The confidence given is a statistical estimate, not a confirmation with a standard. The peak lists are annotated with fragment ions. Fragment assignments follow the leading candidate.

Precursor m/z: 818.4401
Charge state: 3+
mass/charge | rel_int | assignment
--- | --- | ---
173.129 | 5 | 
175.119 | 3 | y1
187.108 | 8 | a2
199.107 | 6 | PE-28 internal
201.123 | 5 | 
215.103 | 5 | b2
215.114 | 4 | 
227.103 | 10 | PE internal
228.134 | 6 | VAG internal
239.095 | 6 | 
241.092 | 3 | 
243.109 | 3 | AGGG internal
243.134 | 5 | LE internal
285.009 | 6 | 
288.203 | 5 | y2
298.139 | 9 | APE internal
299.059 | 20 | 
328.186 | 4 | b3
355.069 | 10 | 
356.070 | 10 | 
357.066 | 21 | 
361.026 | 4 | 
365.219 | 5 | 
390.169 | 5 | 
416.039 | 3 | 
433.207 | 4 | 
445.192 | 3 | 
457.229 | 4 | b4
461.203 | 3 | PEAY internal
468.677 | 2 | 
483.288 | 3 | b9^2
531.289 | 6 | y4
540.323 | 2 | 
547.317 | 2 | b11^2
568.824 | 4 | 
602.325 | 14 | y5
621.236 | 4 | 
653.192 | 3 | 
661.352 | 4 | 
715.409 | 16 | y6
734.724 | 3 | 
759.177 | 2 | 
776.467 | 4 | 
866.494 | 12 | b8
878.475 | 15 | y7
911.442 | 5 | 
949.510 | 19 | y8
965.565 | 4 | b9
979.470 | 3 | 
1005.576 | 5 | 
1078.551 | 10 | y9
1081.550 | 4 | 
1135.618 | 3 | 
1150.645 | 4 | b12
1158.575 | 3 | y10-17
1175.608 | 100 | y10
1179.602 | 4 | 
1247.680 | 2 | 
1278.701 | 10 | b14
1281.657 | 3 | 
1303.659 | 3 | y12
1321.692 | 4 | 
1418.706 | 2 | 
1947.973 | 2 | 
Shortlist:
1) DVLEKPAIVAGGGAPEAYIANELR (99%)
PTMs: none; Monoisotopic mass: 2452.2962 Da; Precursor mass error: +0.9 ppm; Intensity explained: 62%; Bonds covered: 16 of 23; Protein's organism: Nitrososphaera viennensis; Measured neutral mass: 2452.298 Da; Order taken from the database: D1-V2, K5-I8, A10-G11, G13-A14, N21-E22

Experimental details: Sample organism: Nitrososphaera viennensis EN76. Conditions of this sample: strain: EN76; material: membrane fraction; medium: freshwater medium with ammonium chloride and pyruvate; setting: continuous bioreactor culture; extract: n-dodecyl-beta-D-maltoside solubilised membrane proteins, gel bands. Protease: trypsin. Instrument: Q Exactive HF. Peaks come from MaxQuant's processed lists, in which most multiply charged fragments are given as 1+.